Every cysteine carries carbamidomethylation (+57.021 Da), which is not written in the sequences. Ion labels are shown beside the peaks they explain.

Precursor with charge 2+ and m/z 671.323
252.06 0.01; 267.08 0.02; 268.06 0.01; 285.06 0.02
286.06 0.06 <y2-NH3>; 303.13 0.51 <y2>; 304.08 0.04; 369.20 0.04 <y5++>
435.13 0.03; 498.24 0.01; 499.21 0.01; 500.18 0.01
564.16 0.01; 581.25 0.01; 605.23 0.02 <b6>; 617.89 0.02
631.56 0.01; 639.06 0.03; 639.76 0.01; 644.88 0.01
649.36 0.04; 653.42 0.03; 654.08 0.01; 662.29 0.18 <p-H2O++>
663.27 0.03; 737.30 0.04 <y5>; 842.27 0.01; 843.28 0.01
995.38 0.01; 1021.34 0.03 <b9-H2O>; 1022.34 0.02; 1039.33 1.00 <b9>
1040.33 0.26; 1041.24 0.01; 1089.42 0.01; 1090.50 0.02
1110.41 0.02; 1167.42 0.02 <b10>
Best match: LTSSTDRYDQR
How sure: 99%
Mods: none
Calculated monoisotopic mass: 1340.6321 Da
Matched intensity: 71%
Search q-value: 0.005
Neutral mass: 1340.631 Da
Order taken from the database: L1-D6, R7-D9

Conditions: Experimental condition: run type: standard; material: synthetic tryptic peptide pool. Which instrument and fragmentation? Orbitrap Fusion ETD and CID. The fragment scans are low resolution (about ±0.5 m/z). Origin: chemical peptide synthesis.